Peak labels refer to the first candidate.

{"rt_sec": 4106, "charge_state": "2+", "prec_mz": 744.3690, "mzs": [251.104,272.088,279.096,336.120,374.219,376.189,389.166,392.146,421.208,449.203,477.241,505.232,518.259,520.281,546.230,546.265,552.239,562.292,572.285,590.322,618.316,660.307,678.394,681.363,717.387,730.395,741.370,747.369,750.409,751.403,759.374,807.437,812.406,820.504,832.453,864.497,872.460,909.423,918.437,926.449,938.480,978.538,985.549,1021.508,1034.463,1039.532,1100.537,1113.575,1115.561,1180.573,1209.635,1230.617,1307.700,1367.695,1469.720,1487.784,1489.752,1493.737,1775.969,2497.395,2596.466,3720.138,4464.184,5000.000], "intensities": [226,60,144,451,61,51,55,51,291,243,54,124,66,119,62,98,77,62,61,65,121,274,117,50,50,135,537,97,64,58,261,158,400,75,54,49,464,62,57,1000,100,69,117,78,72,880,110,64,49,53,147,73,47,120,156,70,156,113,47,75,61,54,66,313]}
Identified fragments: 374.22 = y3, 741.37 = y6, 812.41 = y7, 926.45 = y8, 1039.53 = y9, 1209.64 = y11, 279.10 = b2, 336.12 = b3, 449.20 = b4, 562.29 = b5, 747.37 = b7, 909.42 = y8-NH3, 251.10 = a2, 421.21 = a4
Proposed peptides:
* DYGIINAGYFAQR | confident, 99%
Molecular formula: C68H98N18O20
Calculated monoisotopic mass: 1486.7205 Da
Precursor error: +2.0 ppm
Bond coverage: 7 of 12
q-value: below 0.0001
Measured neutral mass: 1486.723 Da

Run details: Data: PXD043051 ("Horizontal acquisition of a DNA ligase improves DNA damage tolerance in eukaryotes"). Sample source (organism): Adineta vaga. The sample: material: whole animal soluble protein extract. Proteolysis: trypsin. MS/MS acquired on timsTOF Pro.